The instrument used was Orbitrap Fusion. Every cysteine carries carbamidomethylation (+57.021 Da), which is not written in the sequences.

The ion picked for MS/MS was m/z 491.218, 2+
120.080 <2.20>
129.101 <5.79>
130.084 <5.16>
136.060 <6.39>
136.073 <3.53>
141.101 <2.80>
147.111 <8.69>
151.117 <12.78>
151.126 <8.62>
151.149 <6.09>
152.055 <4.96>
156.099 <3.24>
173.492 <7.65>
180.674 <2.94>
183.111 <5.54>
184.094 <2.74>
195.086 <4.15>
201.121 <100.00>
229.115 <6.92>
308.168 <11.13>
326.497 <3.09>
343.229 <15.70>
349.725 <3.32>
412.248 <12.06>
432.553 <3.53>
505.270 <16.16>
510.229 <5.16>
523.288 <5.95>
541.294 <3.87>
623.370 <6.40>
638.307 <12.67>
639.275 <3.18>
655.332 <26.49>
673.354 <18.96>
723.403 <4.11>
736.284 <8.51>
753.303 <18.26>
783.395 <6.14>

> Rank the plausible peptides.
DLNES[Phospho]PVK, probability 99%

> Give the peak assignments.
y1 at 147.111, y3 at 343.229, y4 at 510.229, y5 at 639.275, y6 at 753.303, b2 at 229.115, y1-18 at 129.101, y1-17 at 130.084, y4-98 at 412.248, y5-98 at 541.294, y6-98 at 655.332, y6-17 at 736.284, a2 at 201.121

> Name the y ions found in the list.
y1, y3, y4, y5 and y6.

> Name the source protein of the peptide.
BRCA1-A complex subunit RAP80 (UIMC1, Q96RL1), residues 673 to 680.